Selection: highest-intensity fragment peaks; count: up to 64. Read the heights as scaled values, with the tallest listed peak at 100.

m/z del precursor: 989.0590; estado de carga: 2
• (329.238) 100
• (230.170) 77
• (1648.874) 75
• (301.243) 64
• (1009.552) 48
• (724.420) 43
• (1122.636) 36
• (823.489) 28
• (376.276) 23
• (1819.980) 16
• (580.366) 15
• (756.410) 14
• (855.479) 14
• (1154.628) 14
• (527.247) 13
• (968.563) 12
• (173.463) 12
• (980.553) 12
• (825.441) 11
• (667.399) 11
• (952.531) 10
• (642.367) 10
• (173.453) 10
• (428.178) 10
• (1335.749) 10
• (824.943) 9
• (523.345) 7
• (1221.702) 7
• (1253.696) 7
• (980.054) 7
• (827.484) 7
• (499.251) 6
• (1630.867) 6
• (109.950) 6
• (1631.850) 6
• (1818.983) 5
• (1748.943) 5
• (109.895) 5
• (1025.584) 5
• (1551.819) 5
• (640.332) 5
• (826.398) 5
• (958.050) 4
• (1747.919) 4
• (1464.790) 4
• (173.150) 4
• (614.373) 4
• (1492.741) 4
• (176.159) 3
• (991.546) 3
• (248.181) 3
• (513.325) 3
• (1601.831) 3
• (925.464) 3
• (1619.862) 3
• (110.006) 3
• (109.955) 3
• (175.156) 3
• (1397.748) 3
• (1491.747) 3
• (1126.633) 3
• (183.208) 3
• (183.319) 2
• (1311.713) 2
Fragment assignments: 376.276 y1 +K[TMT6plex]; 523.345 y2 +F; 580.366 y3 +G; 667.399 y4 +S; 724.420 y5 +G; 823.489 y6 +V; 952.531 y7 +E; 1009.552 y8 +G; 1122.636 y9 +L; 1221.702 y10 +V; 1335.749 y11 +N; 1464.790 y12 +E; 1551.819 y13 +S; 1648.874 y14 +P; 824.943 y14^2; 329.238 b1 +[TMT6plex]-V; 513.325 b3 +PS; 642.367 b4 +E; 756.410 b5 +N; 855.479 b6 +V; 968.563 b7 +L; 1025.584 b8 +G; 1154.628 b9 +E; 1253.696 b10 +V; 1397.748 b12 +GS; 1601.831 b14 +GF; 991.546 y8-18; 1630.867 y14-18; 1631.850 y14-17; 301.243 a1; 614.373 a4; 827.484 a6; 1126.633 a9; 980.054 precursor-18^2; 980.553 precursor-17^2; 428.178 internal PSEN; 527.247 internal PSENV; 640.332 internal PSENVL; 230.170 tag ion; 825.441 y14^2 iso1
Proposed sequence: [TMT6plex]-VPSENVLGEVGSGFK[TMT6plex]
P(correct): 0.99
Also possible: none close
Calculated monoisotopic mass: 1976.0984 Da
Intensity explained: 86%
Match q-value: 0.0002
Source protein: Very long-chain specific acyl-CoA dehydrogenase, mitochondrial (ACADVL, P49748)
Protein positions: 317-331
Organism: Homo sapiens
Precursor neutral mass: 1976.103 Da
Stretches of unproven order: none

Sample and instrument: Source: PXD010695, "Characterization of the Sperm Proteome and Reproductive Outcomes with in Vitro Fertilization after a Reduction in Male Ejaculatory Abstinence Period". In terms of species, the sample is from Homo sapiens. The sample: material: sperm from semen; clinical group: normal. The protease used was trypsin. Instrument and fragmentation method: Orbitrap Fusion, HCD.